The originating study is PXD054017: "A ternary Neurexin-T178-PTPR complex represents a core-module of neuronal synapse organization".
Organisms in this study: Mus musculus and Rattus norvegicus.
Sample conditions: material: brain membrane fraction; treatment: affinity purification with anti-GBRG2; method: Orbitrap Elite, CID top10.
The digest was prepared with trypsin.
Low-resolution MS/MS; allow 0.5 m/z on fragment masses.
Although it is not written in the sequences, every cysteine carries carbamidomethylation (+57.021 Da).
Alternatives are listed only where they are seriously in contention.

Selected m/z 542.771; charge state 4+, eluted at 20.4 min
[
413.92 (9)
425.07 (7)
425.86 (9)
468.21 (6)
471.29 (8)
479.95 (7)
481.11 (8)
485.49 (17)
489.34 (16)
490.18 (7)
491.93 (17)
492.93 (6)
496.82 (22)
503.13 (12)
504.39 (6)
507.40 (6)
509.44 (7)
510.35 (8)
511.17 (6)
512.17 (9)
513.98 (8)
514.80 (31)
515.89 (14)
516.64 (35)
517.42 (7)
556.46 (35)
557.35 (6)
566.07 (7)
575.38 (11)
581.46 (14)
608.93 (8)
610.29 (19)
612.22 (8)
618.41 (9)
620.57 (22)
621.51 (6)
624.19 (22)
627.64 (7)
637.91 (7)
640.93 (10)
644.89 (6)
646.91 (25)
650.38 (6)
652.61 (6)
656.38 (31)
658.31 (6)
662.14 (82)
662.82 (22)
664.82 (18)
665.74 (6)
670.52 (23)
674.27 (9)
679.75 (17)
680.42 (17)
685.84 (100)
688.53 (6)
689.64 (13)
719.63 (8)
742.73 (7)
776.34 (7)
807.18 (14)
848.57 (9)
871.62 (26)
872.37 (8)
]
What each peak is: 685.84 [y17+++] | 662.14 [y16+++] | 556.46 [y9++] | 871.62 [y14++] | 620.57 [y10++] | 491.93 [y8++] | 807.18 [y13++] | 413.92 [y7++ or y10+++] | 471.29 [y4+]
Matches:
1) LANKEES[Formyl]EKERPEEQAPR (fair, 65%)
2) [Formyl]-LANKEESEKERPEEQAPR (speculative, 15%)
The doubt is over which residue is modified.